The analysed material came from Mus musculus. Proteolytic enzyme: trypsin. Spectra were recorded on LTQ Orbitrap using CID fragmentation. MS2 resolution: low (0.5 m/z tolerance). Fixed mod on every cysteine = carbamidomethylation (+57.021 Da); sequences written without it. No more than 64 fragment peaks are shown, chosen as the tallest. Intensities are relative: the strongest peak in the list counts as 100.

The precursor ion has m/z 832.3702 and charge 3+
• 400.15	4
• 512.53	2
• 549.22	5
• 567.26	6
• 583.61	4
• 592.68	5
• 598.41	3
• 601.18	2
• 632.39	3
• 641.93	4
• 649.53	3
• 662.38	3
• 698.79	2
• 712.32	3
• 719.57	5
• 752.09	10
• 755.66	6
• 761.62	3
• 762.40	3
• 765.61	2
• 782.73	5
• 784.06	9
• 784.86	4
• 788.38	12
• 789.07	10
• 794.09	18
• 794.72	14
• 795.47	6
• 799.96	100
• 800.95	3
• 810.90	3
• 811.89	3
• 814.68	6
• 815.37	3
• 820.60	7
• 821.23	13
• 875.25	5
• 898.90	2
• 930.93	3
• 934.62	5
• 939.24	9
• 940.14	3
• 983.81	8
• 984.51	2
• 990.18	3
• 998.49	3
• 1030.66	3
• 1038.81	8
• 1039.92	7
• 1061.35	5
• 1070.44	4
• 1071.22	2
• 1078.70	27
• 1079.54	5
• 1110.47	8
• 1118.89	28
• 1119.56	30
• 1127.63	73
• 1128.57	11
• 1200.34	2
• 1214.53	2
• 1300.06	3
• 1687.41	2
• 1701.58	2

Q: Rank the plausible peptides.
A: IQCQAQQENLSGNNDEVS[Phospho]PKR, 0.99

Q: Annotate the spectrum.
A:
799.96 → parent-H3PO4 3+
1127.63 → y19 2+
1118.89 → y19-H2O 2+ or y19-NH3 2+
1078.70 → y19-H3PO4 2+
794.72 → y20 3+
752.09 → y19 3+
789.07 → y20-H2O 3+ or y20-NH3 3+
939.24 → y16-H2O 2+ or y16-NH3 2+
795.47 → y6
567.26 → y4
934.62 → y17-H3PO4 2+
400.15 → y3
998.49 → y18-H3PO4 2+
712.32 → b6-NH3
898.90 → y16-H3PO4 2+
601.18 → b5

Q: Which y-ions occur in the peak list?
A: y3, y4, y6, y19 and y20.

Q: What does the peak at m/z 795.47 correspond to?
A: The peak at m/z 795.47 is y6: the last 6 residues (EVSPKR), charge 1+.